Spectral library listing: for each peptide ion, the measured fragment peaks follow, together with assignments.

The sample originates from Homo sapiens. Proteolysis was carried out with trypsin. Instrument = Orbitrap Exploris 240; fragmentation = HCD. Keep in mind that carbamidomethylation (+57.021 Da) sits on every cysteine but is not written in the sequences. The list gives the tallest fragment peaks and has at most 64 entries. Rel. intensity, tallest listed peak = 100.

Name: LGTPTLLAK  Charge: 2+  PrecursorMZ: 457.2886
120.081	5
129.102	33 "y1-18"
130.086	22 "y1-17"
143.118	11 "a2"
147.099	5
147.113	43 "y1"
153.102	5 "b2-18"
157.134	9
159.077	11 "GT internal"
171.113	55 "b2"
181.097	7 "TP-18 internal"
196.044	3
199.108	9 "TP internal"
200.140	6 "y2-18"
218.150	16 "y2"
226.155	18
227.139	5
228.047	8
228.078	17
229.125	4
244.166	6 "a3"
260.198	7
272.160	18 "b3"
284.197	8
294.181	8 "PTL-18 internal"
312.191	15 "PTL internal"
312.707	4 "y6-18^2+"
321.713	46 "y6^2+"
324.194	5
331.234	21 "y3"
341.708	21
354.234	4
363.231	57 "y7-18^2+"
372.237	9 "y7^2+"
383.232	4
391.743	39 "y8-18^2+"
397.280	4
425.277	13 "PTLL internal"
431.893	3
440.289	8
444.317	13 "y4"
448.283	11 "precursor-18^2+"
452.251	6 "b5-18"
468.316	5
496.315	11 "PTLLA internal"
508.316	4
545.365	20 "y5"
555.349	8 "a6"
565.336	19 "b6-18"
583.349	4 "b6"
600.389	4
624.419	3
629.307	3
636.372	11
642.418	100 "y6"
678.429	6
682.414	12
683.407	3
730.358	5
743.469	13 "y7"
782.475	25 "y8-18"
800.486	46 "y8"
Probability: 99%

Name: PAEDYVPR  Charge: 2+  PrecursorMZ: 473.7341
120.081	17
129.066	9
129.102	35
136.075	45 "Imm-Y"
141.103	27 "a2"
147.113	11
159.092	12
169.097	26 "b2"
175.119	96 "y1"
181.062	9
183.113	10
185.165	8
195.078	13
199.071	9
200.140	8
209.056	15
213.087	12
216.098	9
226.082	66
227.066	8
228.065	47
231.099	16
241.082	16
243.109	22
244.093	11
244.166	7
246.127	34
271.180	7
272.169	9 "y2"
274.186	54
283.142	42
311.141	8
326.146	9
337.115	22
342.216	18
354.140	68
355.136	22
361.218	100
372.153	16
390.725	11
391.160	44
408.187	17
409.180	15
438.212	8
457.279	8
460.267	33
464.733	13 "precursor-18^2+"
534.304	10 "y4"
561.289	8
573.371	100
573.478	8
575.296	20
649.331	8 "y5"
672.317	9
674.379	17
684.409	22
689.332	42
690.344	15
701.427	55
778.375	29 "y6"
809.414	13
816.488	8
849.405	34 "y7"
850.419	18
Probability: 99%